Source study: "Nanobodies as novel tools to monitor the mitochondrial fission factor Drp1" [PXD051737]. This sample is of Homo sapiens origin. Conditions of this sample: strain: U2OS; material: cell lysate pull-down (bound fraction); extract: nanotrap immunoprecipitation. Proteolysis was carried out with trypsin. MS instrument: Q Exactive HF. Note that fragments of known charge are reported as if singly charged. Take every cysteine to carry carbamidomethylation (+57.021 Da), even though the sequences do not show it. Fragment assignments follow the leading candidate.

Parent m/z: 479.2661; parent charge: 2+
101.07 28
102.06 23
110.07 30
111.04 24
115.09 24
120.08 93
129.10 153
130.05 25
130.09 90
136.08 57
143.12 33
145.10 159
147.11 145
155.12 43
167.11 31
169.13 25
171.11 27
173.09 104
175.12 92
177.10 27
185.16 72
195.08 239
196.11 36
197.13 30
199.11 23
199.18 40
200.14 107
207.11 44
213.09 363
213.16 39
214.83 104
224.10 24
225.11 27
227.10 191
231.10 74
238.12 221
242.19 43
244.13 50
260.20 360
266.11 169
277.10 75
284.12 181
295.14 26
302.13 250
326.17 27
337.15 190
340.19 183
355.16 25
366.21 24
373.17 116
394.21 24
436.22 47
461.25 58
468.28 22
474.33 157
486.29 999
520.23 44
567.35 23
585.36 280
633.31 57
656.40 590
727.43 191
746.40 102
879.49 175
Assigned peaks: 147.11 (y1) | 260.20 (y2) | 486.29 (y4) | 585.36 (y5) | 656.40 (y6) | 727.43 (y7) | 130.05 (b1) | 231.10 (b2) | 302.13 (b3) | 373.17 (b4) | 129.10 (y1-H2O) | 130.09 (y1-NH3) | 242.19 (y2-H2O) | 468.28 (y4-H2O) | 567.35 (y5-H2O) | 213.09 (b2-H2O) | 284.12 (b3-H2O) | 355.16 (b4-H2O) | 102.06 (a1) | 143.12 (internal AV-CO) | 145.10 (internal TA-CO) | 169.13 (internal VP-CO) | 171.11 (internal AV) | 173.09 (internal TA) | 197.13 (internal VP) | 199.11 (internal PE-CO) | 227.10 (internal PE) | 244.13 (internal TAA) | 326.17 (internal VPE) | 340.19 (internal PEL)
Interpretation: [+42.0106]-STAAVPELK
Conf.: 99%
Molecular formula: C42H72N10O15
Theoretical neutral mass: 956.5179 Da
Precursor mass error: -0.2 ppm
Bond coverage: 7 of 8
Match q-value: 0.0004
Source protein: Tudor-interacting repair regulator protein (NUDT16L1, Q9BRJ7)
Neutral mass: 956.518 Da